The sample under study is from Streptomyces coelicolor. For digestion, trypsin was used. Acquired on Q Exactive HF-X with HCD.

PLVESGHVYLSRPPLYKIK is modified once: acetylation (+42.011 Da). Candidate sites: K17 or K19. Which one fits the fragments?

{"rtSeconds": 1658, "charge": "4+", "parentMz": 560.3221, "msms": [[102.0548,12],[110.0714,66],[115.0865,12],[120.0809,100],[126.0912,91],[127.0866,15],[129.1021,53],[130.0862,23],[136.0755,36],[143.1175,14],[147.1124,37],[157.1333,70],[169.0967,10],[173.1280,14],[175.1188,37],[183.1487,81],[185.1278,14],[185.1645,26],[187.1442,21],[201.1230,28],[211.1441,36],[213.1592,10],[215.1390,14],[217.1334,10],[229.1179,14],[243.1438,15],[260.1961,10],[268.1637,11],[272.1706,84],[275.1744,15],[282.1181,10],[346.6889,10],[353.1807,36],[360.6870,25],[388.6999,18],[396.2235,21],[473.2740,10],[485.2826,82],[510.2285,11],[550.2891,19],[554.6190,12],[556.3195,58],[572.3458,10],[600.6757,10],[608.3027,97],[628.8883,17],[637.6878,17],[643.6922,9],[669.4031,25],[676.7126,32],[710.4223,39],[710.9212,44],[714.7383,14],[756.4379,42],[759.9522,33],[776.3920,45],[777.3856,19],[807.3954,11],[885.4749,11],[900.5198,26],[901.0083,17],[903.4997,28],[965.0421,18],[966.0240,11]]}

Placement on K17 fits y1 at 147.1124 and y2 at 260.1961; placement on K19 does not. The modification is located at K17, i.e. PLVESGHVYLSRPPLYK(+42.01)IK.

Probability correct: 0.99
Annotation:
* 126.0912 = immonium K(ac)-NH3
* 183.1487 = a2
* 110.0714 = immonium H
* 129.1021 = y1-H2O
* 710.9212 = y11^2+ isotope
* 710.4223 = y11^2+
* 147.1124 = y1
* 136.0755 = immonium Y
* 211.1441 = b2
* 759.9522 = y12^2+
* 676.7126 = y17^3+
* 360.6870 = b7^2+
* 130.0862 = y1-NH3
* 628.8883 = y10^2+
* 143.1175 = immonium K(ac)
* 102.0548 = immonium E
* 282.1181 = int SGH
* 572.3458 = y9^2+
* 600.6757 = y15^3+
* 260.1961 = y2
* 643.6922 = y16^3+